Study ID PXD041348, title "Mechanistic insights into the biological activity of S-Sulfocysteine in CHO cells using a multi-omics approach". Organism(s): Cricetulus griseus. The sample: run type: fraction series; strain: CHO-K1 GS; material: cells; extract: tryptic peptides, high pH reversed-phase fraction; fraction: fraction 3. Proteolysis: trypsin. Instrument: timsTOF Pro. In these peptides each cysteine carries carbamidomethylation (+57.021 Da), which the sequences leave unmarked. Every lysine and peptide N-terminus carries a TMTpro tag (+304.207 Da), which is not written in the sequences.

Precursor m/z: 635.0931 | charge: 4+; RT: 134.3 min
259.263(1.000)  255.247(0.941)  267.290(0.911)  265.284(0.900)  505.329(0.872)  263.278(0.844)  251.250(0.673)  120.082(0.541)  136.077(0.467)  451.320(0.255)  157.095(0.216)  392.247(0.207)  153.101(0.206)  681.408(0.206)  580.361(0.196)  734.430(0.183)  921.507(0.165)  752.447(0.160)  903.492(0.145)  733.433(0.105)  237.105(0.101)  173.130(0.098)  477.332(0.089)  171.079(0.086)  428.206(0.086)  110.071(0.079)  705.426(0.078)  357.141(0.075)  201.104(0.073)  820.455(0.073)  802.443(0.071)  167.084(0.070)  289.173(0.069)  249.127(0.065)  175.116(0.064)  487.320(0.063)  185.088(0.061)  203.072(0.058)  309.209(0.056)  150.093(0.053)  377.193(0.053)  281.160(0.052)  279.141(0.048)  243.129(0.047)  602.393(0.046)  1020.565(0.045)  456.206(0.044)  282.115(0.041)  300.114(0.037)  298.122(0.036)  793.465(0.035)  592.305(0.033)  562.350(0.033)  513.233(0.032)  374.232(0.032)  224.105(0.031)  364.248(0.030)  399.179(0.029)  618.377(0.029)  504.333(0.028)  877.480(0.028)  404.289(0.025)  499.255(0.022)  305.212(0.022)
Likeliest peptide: SIPMSTVFYPSDGVATEK
Confidence: high, 99%
PTMs: only the fixed ones
Elemental formula: C102[13C]14H183N21[15N]4O35S
Monoisotopic mass: 2536.3380 Da
Mass error: +2.1 ppm
Explained intensity: 36%
Backbone bonds with an ion: 11 of 17
From protein: Transketolase (Tkt, G3GUU5)
Protein's organism: Cricetulus griseus
Precursor neutral mass: 2536.343 Da
Ions assigned:
120.08: F immonium
136.08: Y immonium
305.21: whole tag
357.14: PSDG internal
364.25: a1
392.25: b1
451.32: y1
456.21: PSDGV internal
477.33: a2
487.32: b2-H2O
505.33: b2
562.35: y2-H2O
580.36: y2
602.39: b3
681.41: y3
705.43: a4
733.43: b4
734.43: y4-H2O
752.45: y4
802.44: b5-H2O
820.46: b5
903.49: b6-H2O
921.51: b6
1020.57: b7